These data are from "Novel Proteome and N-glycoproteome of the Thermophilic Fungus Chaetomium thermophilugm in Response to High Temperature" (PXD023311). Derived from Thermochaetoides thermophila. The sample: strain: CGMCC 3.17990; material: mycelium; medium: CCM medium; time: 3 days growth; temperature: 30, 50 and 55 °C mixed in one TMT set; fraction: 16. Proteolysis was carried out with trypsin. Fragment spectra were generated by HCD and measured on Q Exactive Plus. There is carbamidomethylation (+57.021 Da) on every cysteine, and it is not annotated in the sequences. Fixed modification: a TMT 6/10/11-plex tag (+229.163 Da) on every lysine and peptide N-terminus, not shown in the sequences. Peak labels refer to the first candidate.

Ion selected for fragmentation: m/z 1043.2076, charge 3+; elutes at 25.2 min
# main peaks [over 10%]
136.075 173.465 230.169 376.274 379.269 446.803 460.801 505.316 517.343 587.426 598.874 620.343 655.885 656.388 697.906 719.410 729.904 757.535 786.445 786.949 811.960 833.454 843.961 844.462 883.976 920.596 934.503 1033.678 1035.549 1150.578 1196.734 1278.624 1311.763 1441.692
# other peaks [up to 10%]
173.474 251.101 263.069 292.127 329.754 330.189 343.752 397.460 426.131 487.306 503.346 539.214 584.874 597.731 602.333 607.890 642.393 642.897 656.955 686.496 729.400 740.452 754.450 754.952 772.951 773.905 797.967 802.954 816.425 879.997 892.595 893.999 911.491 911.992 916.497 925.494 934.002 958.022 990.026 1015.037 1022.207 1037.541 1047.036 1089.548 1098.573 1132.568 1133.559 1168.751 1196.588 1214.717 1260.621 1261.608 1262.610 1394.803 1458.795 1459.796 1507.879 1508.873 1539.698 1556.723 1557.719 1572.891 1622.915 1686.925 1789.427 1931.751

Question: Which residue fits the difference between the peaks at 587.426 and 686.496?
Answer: Taking the difference yields 99.070, in agreement with valine (V), residue mass 99.068.

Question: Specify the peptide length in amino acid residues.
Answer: It contains 20 residues.

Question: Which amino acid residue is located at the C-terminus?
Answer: Residue: lysine (K).

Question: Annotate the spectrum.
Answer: y_1 = 376.274 | y_2 = 505.316 | y_3 = 620.343 | y_4 = 719.410 | y_5 = 833.454 | y_6 = 934.503 | y_7 = 1035.549 | y_8 = 1150.578 | y_9 = 1278.624 | y_10 = 1441.692 | y_11 = 1556.723 | b_1 = 587.426 | b_2 = 686.496 | b_2++ = 343.752 | b_3 = 757.535 | b_3++ = 379.269 | b_4 = 920.596 | b_4++ = 460.801 | b_5 = 1033.678 | b_5++ = 517.343 | b_6 = 1196.734 | b_6++ = 598.874 | b_7 = 1311.763 | b_7++ = 656.388 | b_8 = 1458.795 | b_8++ = 729.904 | b_9++ = 786.445 | b_10 = 1686.925 | b_10++ = 843.961 | b_11++ = 925.494 | b_13++ = 1047.036 | y_2-H2O = 487.306 | y_3-H2O = 602.333 | y_5-NH3 = 816.425 | y_6-H2O = 916.497 | y_8-H2O = 1132.568 | y_8-NH3 = 1133.559 | y_9-H2O = 1260.621 | y_9-NH3 = 1261.608 | y_11-NH3 = 1539.698 | b_8-CH4SO = 1394.803 | b_9-CH4SO = 1507.879 | b_10-CH4SO = 1622.915 | b_16-NH3++ = 1196.588 | a_4 = 892.595 | a_6 = 1168.751 | parent-NH3+++ = 1037.541 | internal DM[Oxidation] = 263.069 | internal YQ = 292.127 | internal YDM[Oxidation] = 426.131 | internal LYDM[Oxidation] = 539.214 | imm(Y) = 136.075 | tag ion = 230.169 | b_9++ isotope = 786.949 | b_10++ isotope = 844.462 | y_9-NH3 isotope = 1262.610 | b_8 isotope = 1459.796 | b_9-CH4SO isotope = 1508.873 | y_11 isotope = 1557.719

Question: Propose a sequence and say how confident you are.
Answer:
  KVAYLYDM[Oxidation]IDYQDTTNVDEK	very strong

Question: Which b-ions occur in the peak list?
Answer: b1, b2, b3, b4, b5, b6, b7, b8, b9, b10, b11 and b13.

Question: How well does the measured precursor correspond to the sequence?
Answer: Calculated m/z 1043.2086 implies an error of -1.0 ppm.